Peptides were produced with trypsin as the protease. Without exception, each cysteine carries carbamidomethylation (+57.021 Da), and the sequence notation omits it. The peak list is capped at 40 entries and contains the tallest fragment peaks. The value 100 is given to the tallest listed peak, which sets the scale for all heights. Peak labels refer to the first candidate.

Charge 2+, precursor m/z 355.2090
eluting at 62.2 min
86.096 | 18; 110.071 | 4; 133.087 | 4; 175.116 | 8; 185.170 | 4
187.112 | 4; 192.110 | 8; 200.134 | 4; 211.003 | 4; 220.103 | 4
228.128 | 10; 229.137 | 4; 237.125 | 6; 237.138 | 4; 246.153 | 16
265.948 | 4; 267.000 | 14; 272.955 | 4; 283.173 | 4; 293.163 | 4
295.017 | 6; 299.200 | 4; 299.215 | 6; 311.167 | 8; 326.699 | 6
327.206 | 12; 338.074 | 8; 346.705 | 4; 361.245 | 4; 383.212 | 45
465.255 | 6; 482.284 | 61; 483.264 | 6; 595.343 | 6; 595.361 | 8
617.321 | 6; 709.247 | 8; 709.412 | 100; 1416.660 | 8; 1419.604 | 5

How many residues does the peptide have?
It contains 7 residues.

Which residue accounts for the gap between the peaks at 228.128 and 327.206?
The step is 99.078; valine (V) has residue mass 99.068 and matches it.

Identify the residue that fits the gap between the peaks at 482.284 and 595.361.
For a gap of 113.077, the match is leucine or isoleucine (L/I), with residue mass 113.084.

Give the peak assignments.
86.096,immonium L/I
110.071,immonium H
175.116,y1
200.134,a3
228.128,b3
229.137,y2-NH3
246.153,y2
299.200,a4
326.699,y6++
327.206,b4
346.705,p-NH3++
383.212,y3
465.255,y4-NH3
482.284,y4
595.361,y5
709.412,p

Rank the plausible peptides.
GGIVHAR
P(correct): 99%
Competing matches: none